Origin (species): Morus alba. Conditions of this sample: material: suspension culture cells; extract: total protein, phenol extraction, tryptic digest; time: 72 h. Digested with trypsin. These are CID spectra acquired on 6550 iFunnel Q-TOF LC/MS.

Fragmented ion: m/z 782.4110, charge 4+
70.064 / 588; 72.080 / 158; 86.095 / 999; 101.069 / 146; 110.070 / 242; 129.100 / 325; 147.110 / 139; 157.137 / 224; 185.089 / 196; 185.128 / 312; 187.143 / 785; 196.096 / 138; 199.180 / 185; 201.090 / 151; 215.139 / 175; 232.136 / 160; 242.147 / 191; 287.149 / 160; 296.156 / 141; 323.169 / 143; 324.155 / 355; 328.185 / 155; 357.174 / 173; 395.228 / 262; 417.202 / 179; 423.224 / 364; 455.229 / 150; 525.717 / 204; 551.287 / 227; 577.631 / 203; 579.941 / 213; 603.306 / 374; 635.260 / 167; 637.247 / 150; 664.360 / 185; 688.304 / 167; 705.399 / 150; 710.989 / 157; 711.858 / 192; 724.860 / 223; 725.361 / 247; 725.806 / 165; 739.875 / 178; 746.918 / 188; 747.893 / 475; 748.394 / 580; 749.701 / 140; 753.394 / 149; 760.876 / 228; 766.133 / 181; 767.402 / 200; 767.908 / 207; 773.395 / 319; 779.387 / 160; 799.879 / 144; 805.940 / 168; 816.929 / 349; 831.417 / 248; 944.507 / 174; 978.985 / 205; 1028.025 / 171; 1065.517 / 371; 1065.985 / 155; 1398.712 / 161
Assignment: LAGDPNLHFVESPALAPPEVQIDLAEQQK
Estimated probability: 0.90
Modified residues: none
Calculated mass: 3125.6033 Da
Protein: GTP-binding nuclear protein (L484_005609, W9SFL0)
Location: 523-551
Order taken from the database: L1-A2, P5-A14, L15-A16, P17-V20, D23-L24, A25-Q28
Identified fragments:
- 70.064: imm(P)
- 72.080: imm(V)
- 86.095: imm(L/I)
- 101.069: imm(Q)
- 110.070: imm(H)
- 129.100: y1-H2O
- 147.110: y1
- 185.128: b2
- 242.147: b3
- 324.155: int PPE
- 357.174: b4
- 423.224: int PPEV
- 603.306: y5
- 664.360: int PPEVQI
- 724.860: b14^2+
- 725.361: b14^2+ M+1
- 747.893: y13^2+
- 748.394: y13^2+ M+1
- 816.929: b16^2+
- 831.417: y7
- 944.507: y8
- 1028.025: b20^2+